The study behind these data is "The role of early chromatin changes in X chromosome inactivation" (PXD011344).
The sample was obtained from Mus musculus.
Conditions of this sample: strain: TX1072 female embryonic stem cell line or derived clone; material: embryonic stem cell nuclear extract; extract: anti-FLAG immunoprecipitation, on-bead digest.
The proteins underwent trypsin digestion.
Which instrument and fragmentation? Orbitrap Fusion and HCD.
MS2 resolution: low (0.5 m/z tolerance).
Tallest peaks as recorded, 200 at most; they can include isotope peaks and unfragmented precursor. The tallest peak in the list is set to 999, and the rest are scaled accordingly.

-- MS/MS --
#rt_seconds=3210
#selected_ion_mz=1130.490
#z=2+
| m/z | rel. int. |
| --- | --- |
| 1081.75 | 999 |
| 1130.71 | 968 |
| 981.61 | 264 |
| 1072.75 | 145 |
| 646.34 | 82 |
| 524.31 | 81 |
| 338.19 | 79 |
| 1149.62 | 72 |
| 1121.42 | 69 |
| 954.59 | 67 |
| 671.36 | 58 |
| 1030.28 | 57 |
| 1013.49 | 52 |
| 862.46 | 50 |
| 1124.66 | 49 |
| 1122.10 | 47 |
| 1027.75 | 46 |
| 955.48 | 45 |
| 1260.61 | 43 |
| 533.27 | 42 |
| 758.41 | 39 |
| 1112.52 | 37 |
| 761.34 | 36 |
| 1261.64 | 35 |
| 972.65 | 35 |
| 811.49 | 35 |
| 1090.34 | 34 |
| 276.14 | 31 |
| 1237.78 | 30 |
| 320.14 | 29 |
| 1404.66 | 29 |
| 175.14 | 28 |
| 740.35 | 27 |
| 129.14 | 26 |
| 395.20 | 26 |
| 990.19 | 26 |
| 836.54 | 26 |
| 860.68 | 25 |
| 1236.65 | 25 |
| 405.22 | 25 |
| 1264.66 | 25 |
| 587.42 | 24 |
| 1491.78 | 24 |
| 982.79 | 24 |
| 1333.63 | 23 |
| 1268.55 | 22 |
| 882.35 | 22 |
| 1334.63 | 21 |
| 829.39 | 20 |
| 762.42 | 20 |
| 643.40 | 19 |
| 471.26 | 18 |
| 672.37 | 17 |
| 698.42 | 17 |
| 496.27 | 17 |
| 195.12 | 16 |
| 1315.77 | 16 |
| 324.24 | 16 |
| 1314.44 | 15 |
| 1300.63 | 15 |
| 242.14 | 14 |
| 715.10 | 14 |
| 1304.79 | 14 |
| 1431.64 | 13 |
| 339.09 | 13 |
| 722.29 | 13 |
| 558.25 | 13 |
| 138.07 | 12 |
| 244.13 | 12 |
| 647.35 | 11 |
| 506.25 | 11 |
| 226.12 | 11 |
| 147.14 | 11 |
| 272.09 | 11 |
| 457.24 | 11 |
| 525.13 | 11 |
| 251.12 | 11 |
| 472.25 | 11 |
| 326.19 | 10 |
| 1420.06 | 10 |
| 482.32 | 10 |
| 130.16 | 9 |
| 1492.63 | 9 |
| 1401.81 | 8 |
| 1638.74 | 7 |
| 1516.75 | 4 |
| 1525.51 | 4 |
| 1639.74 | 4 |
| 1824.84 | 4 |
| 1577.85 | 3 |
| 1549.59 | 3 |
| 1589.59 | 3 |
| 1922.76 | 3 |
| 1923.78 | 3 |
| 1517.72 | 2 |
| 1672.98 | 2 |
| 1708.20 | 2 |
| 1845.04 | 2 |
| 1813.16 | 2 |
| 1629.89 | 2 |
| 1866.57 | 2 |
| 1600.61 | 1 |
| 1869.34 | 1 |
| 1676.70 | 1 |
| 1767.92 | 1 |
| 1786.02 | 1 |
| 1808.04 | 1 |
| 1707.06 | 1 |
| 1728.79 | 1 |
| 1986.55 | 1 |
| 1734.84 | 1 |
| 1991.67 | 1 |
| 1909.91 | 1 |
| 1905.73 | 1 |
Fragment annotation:
- 175.14: y1
- 276.14: y2
- 405.22: y3
- 533.27: y4
- 646.34: y5
- 761.34: y6
- 862.46: y7
- 1149.62: y10
- 1264.66: y11
- 338.19: b3
- 395.20: b4
- 524.31: b5
- 671.36: b6
- 758.41: b7
- 829.39: b8
- 1333.63: y12-H3PO4
- 1404.66: y13-H3PO4
- 1491.78: y14-H3PO4
- 1767.92: y16-H3PO4
- 1824.84: y17-H3PO4
- 981.61: y18-H3PO4(2+)
- 320.14: b3-H2O
- 740.35: b7-H2O
- 811.49: b8-H2O
- 1013.49: b10-H3PO4
- 1300.63: b13-H3PO4
- 1516.75: b15-H3PO4
- 1081.75: parent-H3PO4(2+)
- 1121.42: parent-H2O(2+)
- 525.13: b5+i
- 647.35: y5+i
- 672.37: b6+i
- 762.42: y6+i
- 1334.63: y12-H3PO4+i
- 1492.63: y14-H3PO4+i
- 1517.72: b15-H3PO4+i
Proposed peptides:
1) SLHGEFSAS(ph)DSSLTDIQETR - 0.95
Chemical formula: C90H143N26O40P | Monoisotopic mass: 2258.9693 Da | Explained intensity: 51% | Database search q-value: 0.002 | Organism: Mus musculus | Measured neutral mass: 2258.965 Da | Stretches of unproven order: S1-H3, S11-L13